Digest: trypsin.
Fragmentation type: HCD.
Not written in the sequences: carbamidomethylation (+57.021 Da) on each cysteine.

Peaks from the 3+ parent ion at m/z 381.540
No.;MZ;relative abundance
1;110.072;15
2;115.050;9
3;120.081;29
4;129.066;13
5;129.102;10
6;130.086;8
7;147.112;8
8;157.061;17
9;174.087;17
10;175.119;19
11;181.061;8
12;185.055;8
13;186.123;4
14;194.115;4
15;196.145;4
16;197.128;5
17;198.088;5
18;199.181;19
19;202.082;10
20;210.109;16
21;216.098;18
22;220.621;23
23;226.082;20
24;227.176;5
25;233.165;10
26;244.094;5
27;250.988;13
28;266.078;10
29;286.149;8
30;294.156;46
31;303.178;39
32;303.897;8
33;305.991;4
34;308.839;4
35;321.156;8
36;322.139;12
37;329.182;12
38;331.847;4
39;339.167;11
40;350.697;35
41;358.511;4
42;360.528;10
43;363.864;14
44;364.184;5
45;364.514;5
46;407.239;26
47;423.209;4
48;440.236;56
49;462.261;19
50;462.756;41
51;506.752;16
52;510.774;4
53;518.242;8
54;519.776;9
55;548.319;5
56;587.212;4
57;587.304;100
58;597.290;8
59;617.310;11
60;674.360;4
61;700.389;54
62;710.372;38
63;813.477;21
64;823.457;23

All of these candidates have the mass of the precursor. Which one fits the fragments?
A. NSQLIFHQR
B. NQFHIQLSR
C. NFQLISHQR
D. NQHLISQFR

Result: A, NSQLIFHQR. Tally of matched b and y ions: 11 for A, 1 for B, 4 for C and 1 for D.

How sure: confident, 99%
Peak labels: 175.119 y1, 303.178 y2, 440.236 y3, 220.621 y3(2+), 587.304 y4, 294.156 y4(2+), 700.389 y5, 350.697 y5(2+), 813.477 y6, 407.239 y6(2+), 202.082 b2, 286.149 y2-NH3, 423.209 y3-NH3, 462.756 y7-NH3(2+), 185.055 b2-NH3, 174.087 a2, 198.088 internal SQ-H2O, 199.181 internal LI-CO, 216.098 internal SQ, 227.176 internal LI, 329.182 internal SQL, 110.072 immonium H, 120.081 immonium F